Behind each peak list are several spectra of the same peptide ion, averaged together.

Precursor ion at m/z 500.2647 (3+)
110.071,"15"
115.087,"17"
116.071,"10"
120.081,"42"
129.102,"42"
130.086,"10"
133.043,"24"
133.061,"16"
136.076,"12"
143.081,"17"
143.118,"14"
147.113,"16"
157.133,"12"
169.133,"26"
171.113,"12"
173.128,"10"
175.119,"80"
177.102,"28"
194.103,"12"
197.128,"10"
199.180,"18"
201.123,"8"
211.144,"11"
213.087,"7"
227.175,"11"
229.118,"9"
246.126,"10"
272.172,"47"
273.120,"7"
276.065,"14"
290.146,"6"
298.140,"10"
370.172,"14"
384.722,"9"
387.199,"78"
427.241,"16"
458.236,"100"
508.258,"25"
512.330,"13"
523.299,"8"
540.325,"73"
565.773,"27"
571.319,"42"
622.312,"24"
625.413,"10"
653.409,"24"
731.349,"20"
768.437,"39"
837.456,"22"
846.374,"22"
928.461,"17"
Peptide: QRAALIDC(+57.02)LAPDR [high]
PTMs: carbamidomethylation on C8
Calculated monoisotopic mass: 1497.7722 Da
Explained intensity: 61%
Backbone bonds with an ion: 9 of 12
From protein: Outer membrane protein A (ompA, P0A910)
Location: 316-328
Protein's organism: Escherichia coli
Residues whose order the peaks leave open: Q1-A4
Identified fragments: 458.236 y(4), 175.119 y(1), 387.199 y(3), 540.325 b(5), 571.319 y(5), 768.437 b(7), 653.409 b(6), 133.043 immonium C(cam), 846.374 y(7), 731.349 y(6), 199.180 internal-LI-CO, 143.081 internal-AA, 928.461 b(8), 115.087 internal-AA-CO, 427.241 b(4), 276.065 internal-DC(+57.02), 370.172 y(3)-NH3, 512.330 a(5), 194.103 y(3)^2, 227.175 internal-LI, 625.413 a(6), 229.118 internal-ID, 384.722 b(7)^2, 201.123 internal-ID-CO, 523.299 b(5)-NH3, 213.087 internal-PD, 273.120 y(2)-NH3, 290.146 y(2)

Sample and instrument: Origin (species): Escherichia coli. Fragmentation by HCD.